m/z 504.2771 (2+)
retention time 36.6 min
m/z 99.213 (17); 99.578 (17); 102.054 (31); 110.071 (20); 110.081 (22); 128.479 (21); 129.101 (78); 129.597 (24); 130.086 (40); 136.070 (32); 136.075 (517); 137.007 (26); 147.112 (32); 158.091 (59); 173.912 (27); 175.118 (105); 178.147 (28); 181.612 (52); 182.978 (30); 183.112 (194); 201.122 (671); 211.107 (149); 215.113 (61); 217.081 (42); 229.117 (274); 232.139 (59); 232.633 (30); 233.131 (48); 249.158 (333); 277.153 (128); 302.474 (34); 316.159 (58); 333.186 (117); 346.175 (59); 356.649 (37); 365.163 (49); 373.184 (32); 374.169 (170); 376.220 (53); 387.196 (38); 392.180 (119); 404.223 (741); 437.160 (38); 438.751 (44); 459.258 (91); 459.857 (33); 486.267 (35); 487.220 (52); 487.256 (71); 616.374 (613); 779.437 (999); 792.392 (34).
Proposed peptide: EVYIVATGR
How sure: 99%
PTMs: none; Calculated monoisotopic mass: 1006.5447 Da; Error: -5.1 ppm; Matched intensity: 81%; Cleavages seen: 6 of 8; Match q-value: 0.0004; Residues whose order the peaks leave open: E1-V2, I4-V5
Assignments: 175.118 [y1]; 232.139 [y2]; 333.186 [y3]; 404.223 [y4]; 616.374 [y6]; 779.437 [y7]; 229.117 [b2]; 392.180 [b3]; 158.091 [y1-NH3]; 215.113 [y2-NH3]; 316.159 [y3-NH3]; 387.196 [y4-NH3]; 486.267 [y5-NH3]; 211.107 [b2-H2O]; 374.169 [b3-H2O]; 487.256 [b4-H2O]; 102.054 [a1]; 201.122 [a2]; 249.158 [internal-YI-CO]; 277.153 [internal-YI]; 376.220 [internal-VYI]; 136.075 [Imm-Y]

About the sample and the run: Proteins were subjected to digestion with trypsin. Note that the data were acquired on Orbitrap Fusion Lumos with HCD fragmentation.